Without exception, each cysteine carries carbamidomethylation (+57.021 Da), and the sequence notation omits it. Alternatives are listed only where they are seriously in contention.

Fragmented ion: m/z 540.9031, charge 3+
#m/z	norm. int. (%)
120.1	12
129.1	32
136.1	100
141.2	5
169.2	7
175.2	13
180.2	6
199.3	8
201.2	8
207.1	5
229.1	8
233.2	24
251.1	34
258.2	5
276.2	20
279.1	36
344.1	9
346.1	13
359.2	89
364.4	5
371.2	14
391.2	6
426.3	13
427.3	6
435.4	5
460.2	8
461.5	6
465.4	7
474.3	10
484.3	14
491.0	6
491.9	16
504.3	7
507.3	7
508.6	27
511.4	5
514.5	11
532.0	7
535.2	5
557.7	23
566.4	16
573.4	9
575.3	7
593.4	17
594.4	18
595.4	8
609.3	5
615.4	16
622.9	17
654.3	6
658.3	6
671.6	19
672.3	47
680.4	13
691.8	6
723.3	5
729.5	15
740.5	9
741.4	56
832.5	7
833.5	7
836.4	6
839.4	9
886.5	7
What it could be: {"YDLDFKS(ph)PTDPSR": "confident"}
Mods: phosphorylation on S7; Formula: C68H102N17O27P; Explained intensity: 62%; Cleavages seen: 11 of 12; Source protein: Gamma-enolase (ENO2, P09104); Stretches of unproven order: P11-S12
Peak identities: {"immonium F": 120.1, "immonium Y": 136.1, "y1": 175.2, "y3++": 180.2, "a2": 251.1, "b2": 279.1, "y3": 359.2, "y7-H3PO4++": 371.2, "b7-H3PO4++": 426.3, "y8-H3PO4++": 435.4, "y4": 474.3, "y8++": 484.3, "b4": 507.3, "p-H3PO4+++": 508.6, "y9++": 557.7, "y10-H3PO4++": 566.4, "y5": 575.3, "y10++": 615.4, "y11-H3PO4++ or b10-H2O++": 622.9, "b5": 654.3, "y6": 672.3, "b11++ or y12-H3PO4++": 680.4, "y12++": 729.5, "y7-H3PO4": 741.4, "y7": 839.4}

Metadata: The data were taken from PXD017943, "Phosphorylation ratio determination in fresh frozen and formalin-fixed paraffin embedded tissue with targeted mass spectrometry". This one is from Homo sapiens. The sample: material: formalin-fixed paraffin-embedded brain tissue; clinical group: glioblastoma multiforme. The instrument used was Orbitrap Fusion Lumos. Fragments were measured at unit resolution, so match them within 0.5 m/z.